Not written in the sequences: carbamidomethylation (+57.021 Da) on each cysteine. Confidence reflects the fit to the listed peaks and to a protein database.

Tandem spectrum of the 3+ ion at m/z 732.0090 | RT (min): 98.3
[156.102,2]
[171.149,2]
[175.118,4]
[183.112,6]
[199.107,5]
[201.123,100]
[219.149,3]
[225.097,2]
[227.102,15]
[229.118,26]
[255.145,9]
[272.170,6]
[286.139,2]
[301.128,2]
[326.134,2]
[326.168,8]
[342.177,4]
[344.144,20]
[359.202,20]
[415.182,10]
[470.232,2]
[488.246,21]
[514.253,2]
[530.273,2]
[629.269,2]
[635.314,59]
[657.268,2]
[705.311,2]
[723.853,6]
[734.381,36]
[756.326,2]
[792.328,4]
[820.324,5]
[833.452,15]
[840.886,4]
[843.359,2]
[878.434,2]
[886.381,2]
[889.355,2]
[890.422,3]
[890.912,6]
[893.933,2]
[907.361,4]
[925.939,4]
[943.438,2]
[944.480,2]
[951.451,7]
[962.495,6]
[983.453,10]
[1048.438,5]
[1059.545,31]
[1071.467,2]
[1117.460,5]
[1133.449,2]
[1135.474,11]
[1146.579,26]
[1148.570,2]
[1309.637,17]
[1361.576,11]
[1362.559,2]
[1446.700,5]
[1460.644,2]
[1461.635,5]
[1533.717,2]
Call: DLDAVM[Oxidation]SHYSPEVVFESPR, 0.99
Mods: oxidation on M6; Theoretical neutral mass: 2193.0048 Da; Precursor mass error: +0.2 ppm; Cleavages seen: 17 of 18; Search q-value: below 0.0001; From protein: SnoaL-like domain-containing protein (CHLRE_11g478100v5, A8J728); Position in protein: 19-37; Taxon: Chlamydomonas reinhardtii; Measured neutral mass: 2193.005 Da
Explained peaks: a2 = 201.12; y5 = 635.31; y6 = 734.38; y9 = 1059.55; y10 = 1146.58; b2 = 229.12; y4 = 488.25; y3 = 359.20; b3 = 344.14; y11 = 1309.64; y7 = 833.45; int(PE) = 227.10; b10 = 1135.47; b12 = 1361.58; b4 = 415.18; y17 2+ = 983.45; y2-NH3 = 255.15; int(PEV) = 326.17; y17-CH4SO 2+ = 951.45; y2 = 272.17; y8 = 962.50; y12 2+ = 723.85; b9 = 1048.44; y12 = 1446.70; b10-H2O = 1117.46; int(PE-CO) = 199.11; y1 = 175.12; y14 2+ = 840.89; y3-NH3 = 342.18; y16 2+ = 925.94; y15 2+ = 890.42; int(DAV) = 286.14; y8-H2O = 944.48; b13 = 1460.64; int(SH) = 225.10; y13 = 1533.72; y9 2+ = 530.27; b10-CH4SO = 1071.47; int(HY) = 301.13; b5 = 514.25; y4-H2O = 470.23; b3-H2O = 326.13

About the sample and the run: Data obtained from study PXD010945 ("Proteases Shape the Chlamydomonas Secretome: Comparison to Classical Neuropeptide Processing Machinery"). In terms of species, the sample is from Chlamydomonas reinhardtii. Experimental condition: material: soluble secretome of mating gametes; extract: SDS-PAGE gel slice, tryptic digest. Enzyme: trypsin. Data were collected on Orbitrap Fusion.